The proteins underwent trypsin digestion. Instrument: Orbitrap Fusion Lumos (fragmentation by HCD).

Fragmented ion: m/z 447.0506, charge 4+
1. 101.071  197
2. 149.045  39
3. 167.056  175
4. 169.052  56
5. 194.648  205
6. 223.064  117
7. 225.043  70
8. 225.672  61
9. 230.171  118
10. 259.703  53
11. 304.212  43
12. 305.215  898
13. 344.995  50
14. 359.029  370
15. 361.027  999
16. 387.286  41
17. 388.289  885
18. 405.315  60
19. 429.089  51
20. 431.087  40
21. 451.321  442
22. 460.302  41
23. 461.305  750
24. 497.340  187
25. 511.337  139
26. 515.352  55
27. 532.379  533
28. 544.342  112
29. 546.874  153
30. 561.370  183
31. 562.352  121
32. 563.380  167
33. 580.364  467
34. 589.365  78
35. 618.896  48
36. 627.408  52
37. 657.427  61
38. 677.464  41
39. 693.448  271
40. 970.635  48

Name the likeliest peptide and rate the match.
VK(+304.21)QK(+304.21)LEK(+304.21) [99%]

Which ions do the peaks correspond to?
{"intact tag": 305.215, "b(2)": 532.379, "y(2)": 580.364, "y(1)": 451.321, "y(3)": 693.448, "Q immonium": 101.071, "y(4) 2+": 563.380, "b(4) 2+": 546.874, "y(2)-H2O": 562.352, "b(2)-NH3": 515.352, "y(5) 2+": 627.408, "y(5)-NH3 2+": 618.896}